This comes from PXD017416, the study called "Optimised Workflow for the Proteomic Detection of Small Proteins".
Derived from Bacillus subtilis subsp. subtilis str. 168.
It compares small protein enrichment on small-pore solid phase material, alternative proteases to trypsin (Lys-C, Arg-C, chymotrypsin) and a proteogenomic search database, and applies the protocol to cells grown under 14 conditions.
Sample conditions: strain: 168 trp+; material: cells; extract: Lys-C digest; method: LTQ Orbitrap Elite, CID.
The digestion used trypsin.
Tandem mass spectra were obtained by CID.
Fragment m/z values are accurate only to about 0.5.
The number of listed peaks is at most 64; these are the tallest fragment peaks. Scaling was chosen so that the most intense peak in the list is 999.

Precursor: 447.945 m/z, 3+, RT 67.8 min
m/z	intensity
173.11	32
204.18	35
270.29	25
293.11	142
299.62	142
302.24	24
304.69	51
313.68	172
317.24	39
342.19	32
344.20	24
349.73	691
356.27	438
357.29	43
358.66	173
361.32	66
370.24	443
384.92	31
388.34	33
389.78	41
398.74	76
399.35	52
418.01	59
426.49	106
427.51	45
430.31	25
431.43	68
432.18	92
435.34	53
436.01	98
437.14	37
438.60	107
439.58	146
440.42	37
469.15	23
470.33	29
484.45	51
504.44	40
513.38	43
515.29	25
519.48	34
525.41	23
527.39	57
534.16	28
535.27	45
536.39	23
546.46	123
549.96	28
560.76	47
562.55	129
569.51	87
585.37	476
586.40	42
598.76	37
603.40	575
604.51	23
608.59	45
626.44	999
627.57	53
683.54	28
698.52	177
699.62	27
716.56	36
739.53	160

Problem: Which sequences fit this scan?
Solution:
* SLRIGVIGTGAIGK: 99%

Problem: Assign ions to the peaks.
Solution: 204.18 y2, 302.24 y7++, 313.68 b6++, 317.24 y3, 349.73 y8-H2O++, 358.66 y8++, 370.24 b7++ or y4-H2O, 388.34 y4, 470.33 b4, 513.38 b11++, 527.39 b5, 546.46 y6, 562.55 y12-H2O++, 603.40 y7, 604.51 y7 isotope, 626.44 b6, 627.57 b6 isotope, 716.56 y8, 739.53 b7

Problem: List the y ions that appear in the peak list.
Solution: y2, y3, y4, y6, y7 and y8.

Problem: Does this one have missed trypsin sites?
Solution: 1: after R3.